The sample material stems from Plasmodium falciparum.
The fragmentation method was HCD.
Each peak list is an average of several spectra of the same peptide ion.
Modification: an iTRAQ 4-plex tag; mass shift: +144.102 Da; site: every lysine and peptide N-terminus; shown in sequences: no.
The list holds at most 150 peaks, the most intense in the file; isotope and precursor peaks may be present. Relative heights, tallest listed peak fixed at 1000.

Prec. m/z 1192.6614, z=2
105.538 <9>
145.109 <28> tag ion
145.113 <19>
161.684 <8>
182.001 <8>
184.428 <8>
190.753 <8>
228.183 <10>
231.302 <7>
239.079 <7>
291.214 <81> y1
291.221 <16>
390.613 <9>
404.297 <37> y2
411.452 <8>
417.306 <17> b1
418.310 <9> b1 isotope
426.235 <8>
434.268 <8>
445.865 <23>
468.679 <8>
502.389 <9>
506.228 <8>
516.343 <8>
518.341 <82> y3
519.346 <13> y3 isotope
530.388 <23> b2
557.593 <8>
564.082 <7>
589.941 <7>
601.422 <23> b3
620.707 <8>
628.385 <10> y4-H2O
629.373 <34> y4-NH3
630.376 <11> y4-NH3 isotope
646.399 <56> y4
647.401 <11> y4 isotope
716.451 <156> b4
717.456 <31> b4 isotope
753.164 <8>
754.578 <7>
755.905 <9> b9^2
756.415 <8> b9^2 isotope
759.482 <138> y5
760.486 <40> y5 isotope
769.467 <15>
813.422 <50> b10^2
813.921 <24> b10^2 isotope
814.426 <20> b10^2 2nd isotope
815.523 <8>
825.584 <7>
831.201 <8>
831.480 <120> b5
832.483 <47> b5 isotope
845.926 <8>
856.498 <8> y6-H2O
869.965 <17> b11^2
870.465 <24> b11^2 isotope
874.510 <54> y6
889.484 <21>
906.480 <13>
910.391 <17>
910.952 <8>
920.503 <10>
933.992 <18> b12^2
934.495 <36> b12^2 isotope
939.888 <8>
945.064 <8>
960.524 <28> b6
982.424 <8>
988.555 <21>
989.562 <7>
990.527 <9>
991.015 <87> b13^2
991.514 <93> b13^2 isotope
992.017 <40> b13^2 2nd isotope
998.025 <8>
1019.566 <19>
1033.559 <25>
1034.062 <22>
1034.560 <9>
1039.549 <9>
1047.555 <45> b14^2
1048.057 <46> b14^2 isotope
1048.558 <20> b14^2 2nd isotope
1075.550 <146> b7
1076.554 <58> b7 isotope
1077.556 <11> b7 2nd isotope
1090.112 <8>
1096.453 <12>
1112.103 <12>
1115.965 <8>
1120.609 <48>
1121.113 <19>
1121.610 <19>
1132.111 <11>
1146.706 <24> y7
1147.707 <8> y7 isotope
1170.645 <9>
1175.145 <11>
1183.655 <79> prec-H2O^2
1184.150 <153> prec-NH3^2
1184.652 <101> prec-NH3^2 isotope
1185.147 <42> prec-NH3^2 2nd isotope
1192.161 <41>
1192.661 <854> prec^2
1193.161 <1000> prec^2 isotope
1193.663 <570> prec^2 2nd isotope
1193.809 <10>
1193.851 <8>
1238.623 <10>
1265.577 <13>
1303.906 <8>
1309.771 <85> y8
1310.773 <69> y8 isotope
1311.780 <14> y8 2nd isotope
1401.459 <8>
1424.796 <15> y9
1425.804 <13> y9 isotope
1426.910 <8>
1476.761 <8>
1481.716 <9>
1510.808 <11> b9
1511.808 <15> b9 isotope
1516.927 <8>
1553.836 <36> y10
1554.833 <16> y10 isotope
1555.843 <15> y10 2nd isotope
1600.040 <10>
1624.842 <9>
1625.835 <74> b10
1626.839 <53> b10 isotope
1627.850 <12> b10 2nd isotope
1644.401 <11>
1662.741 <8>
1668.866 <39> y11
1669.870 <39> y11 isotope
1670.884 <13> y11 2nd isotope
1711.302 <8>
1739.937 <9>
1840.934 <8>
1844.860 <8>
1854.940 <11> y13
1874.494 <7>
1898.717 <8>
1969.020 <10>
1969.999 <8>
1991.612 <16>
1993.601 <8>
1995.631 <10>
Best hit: KLADDEDYKDIQNLK
Chance of being right: 0.99
Formula: C94[13C]12H174N24[15N]4O33
Calculated mass: 2383.3082 Da
Share of listed intensity explained: 85%